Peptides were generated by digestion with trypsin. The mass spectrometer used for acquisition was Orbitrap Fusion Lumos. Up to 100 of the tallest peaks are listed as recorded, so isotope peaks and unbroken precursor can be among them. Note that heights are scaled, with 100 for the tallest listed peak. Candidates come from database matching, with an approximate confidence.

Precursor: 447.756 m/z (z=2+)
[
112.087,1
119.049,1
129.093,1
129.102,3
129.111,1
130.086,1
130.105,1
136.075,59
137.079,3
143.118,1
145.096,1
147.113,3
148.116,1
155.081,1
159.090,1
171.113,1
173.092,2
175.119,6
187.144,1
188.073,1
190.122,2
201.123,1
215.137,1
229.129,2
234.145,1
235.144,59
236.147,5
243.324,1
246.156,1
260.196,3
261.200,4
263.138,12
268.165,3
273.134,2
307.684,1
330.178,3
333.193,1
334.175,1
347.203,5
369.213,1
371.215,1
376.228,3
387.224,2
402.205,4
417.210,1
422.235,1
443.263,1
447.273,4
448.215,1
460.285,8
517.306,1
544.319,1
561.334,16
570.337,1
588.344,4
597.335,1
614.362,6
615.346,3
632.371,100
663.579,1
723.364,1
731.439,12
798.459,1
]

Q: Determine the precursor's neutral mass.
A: 893.497 Da, where the mass equals 2 times (m/z − 1.00728).

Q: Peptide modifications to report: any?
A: No.

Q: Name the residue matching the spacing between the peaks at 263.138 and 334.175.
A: The gap comes to 71.037. The residue that fits is alanine (A), residue mass 71.037.

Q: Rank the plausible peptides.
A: YVATLTAR
Estimated probability: 0.99

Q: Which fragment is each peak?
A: 112.09 [imm. R-NH3], 136.08 [imm. Y], 137.08 [imm. Y isotope], 143.12 [internal-VA-CO], 145.10 [internal-AT-CO], 155.08 [internal-AT-H2O], 171.11 [internal-VA], 173.09 [internal-AT], 175.12 [y1], 187.14 [internal-TL-CO], 215.14 [internal-TL], 229.13 [y2-NH3], 235.14 [a2], 236.15 [a2 isotope], 246.16 [y2], 263.14 [b2], 307.68 [y6-H2O^2], 330.18 [y3-NH3], 334.18 [b3], 347.20 [y3], 387.22 [internal-ATLT], 417.21 [b4-H2O], 443.26 [y4-NH3], 460.29 [y4], 561.33 [y5], 614.36 [y6-H2O], 615.35 [y6-NH3], 632.37 [y6], 731.44 [y7]

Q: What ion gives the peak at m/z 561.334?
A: m/z 561.334 corresponds to y5, i.e. the last 5 residues (TLTAR), charge 1+.

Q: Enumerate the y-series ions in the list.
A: y1, y2, y3, y4, y5, y6 and y7.

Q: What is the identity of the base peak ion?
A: The peak at m/z 632.371 is the ion y6, which here means the last 6 residues (ATLTAR), charge 1+.

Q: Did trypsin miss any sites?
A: Count: 0.